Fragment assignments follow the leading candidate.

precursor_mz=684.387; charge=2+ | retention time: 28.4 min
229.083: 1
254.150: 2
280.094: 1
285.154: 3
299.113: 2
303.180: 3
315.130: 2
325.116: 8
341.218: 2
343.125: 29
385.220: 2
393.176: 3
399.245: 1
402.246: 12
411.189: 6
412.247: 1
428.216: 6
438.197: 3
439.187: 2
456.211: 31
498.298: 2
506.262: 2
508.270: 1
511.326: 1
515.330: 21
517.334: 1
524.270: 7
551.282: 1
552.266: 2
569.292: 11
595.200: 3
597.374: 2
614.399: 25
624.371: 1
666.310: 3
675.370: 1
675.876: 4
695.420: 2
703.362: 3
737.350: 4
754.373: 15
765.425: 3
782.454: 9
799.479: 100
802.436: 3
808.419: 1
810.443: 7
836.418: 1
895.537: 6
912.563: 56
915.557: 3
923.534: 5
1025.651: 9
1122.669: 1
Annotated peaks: y2 +QR 303.18, y3 +V 402.25, y4 +I 515.33, y5 +V 614.40, y7 +NA 799.48, y8 +L 912.56, y9 +L 1025.65, b2 +[Formyl]-EA 229.08, b3 +N 343.13, b4 +L 456.21, b5 +L 569.29, b7 +NA 754.37, y3-NH3 385.22, y5-NH3 597.37, y7-NH3 782.45, y8-NH3 895.54, y10-NH3 1122.67, b3-H2O 325.12, b4-H2O 438.20, b4-NH3 439.19, b5-H2O 551.28, b5-NH3 552.27, b6-NH3 666.31, b7-NH3 737.35, b8-NH3 836.42, a3 315.13, a4 428.22, precursor-NH3++ 675.88, internal NAV 285.15, internal NLL 341.22
Interpretation: [Formyl]-EANLLNAVIVQR, probability 80%

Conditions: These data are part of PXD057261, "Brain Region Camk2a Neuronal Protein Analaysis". Origin (species): Mus musculus. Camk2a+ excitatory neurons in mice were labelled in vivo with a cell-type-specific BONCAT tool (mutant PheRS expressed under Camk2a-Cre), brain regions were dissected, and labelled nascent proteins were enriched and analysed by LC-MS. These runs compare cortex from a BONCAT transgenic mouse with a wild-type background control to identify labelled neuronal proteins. Sample conditions: extract: BONCAT-labelled protein enrichment (DBCO beads). The proteins had been digested by trypsin. Tandem mass spectra were obtained on timsTOF Pro.